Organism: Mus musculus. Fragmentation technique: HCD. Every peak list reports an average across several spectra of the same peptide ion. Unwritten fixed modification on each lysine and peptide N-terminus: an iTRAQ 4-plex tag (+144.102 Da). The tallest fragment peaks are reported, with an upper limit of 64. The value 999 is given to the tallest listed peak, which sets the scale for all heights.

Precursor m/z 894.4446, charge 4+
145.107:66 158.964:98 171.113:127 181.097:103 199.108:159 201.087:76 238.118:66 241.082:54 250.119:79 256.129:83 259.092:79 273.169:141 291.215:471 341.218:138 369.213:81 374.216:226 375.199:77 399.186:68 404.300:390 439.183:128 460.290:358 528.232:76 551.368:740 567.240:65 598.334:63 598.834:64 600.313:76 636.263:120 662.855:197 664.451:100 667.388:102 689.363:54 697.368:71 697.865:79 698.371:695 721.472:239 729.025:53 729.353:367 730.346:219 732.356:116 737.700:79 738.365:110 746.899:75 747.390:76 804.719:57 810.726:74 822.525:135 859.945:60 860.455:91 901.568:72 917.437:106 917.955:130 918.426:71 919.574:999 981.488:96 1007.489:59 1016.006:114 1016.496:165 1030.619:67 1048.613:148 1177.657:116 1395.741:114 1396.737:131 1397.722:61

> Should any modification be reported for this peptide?
Yes. Present: phosphorylation on S16.

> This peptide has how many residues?
Residue count: 28.

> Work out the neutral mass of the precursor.
3573.749 Da, where the mass equals 4 times (m/z − 1.00728).

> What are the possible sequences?
QTPEEPPKEAPPEDQS(ph)PTAEEPTGIFLK (95%)

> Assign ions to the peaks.
y1 291.215, y2 404.300, y3 551.368, y4 664.451, y5 721.472, y6 822.525, y7 919.574, y7^2 460.290, y8 1048.613, y9 1177.657, b1 273.169, b2 374.216, b4 600.313, b5 729.353, b8^2 598.334, b9^2 662.855, b10 1395.741, b10^2 698.371, b11^2 746.899, b13^2 859.945, b15^2 981.488, y7-H2O 901.568, b10-H2O^2 689.363, b16-H3PO4^2 1016.006, int GI 171.113, int TP-H2O 181.097, int TP 199.108, int EA 201.087, int PTG-H2O 238.118, int EE-H2O 241.082, int PTG 256.129, int EE 259.092, int PTGI 369.213, int PTAE 399.186, int PPED 439.183, int PTAEE 528.232, int PPEDQ 567.240, int PPKEA 667.388, intact tag 145.107, b8^2 isotope 598.834, b5 isotope 730.346, b11^2 isotope 747.390, b13^2 isotope 860.455, b16-H3PO4^2 isotope 1016.496, b10 isotope 1396.737, b10 2nd isotope 1397.722

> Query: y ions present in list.
y1, y2, y3, y4, y5, y6, y7, y8 and y9.

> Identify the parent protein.
Myosin-binding protein C, fast-type (Mybpc2, Q5XKE0), residues 25 to 52.

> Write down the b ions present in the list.
b1, b2, b4, b5, b8, b9, b10, b11, b13 and b15.